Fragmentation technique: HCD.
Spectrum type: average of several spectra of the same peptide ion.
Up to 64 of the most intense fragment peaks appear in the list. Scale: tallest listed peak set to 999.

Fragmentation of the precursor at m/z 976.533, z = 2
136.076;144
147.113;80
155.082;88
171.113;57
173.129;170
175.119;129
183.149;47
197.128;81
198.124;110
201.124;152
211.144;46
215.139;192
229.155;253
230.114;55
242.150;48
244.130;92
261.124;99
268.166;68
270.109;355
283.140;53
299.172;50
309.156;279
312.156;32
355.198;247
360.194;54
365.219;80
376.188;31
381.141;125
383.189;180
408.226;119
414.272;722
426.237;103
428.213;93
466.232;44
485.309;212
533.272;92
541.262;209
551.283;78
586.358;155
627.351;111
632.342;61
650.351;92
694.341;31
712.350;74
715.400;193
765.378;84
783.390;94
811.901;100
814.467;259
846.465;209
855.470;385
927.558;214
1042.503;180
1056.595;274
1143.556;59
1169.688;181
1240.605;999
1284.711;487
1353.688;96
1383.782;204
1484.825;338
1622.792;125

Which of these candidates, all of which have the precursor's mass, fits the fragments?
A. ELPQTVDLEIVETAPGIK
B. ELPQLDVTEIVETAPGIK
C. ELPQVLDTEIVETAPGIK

A
Match counts for b and y ions: 14 for A, 10 for B and 10 for C.

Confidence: confident, 99%
Ion assignments: 414.272: y(4)+, 1284.711: y(12)+, 855.470: y(16)++, 1484.825: y(14)+, 1056.595: y(10)+, 814.467: y(8)+, 927.558: y(9)+, 485.309: y(5)+, 541.262: int(PQTVD), 846.465: y(16)-H2O++, 1383.782: y(13)+, 715.400: y(7)+, 215.139: a(2)+, 1169.688: y(11)+, 173.129: int(TV-CO), 586.358: y(6)+, 201.124: int(TV), 426.237: int(PQTV), 783.390: b(7)+, 650.351: b(6)-H2O+, 155.082: int(PG), 765.378: b(7)-H2O+, 147.113: y(1)+, 551.283: b(5)-H2O+, 268.166: int(PGI), 171.113: int(GI), 230.114: int(QT), 183.149: int(LP-CO), 211.144: int(LP)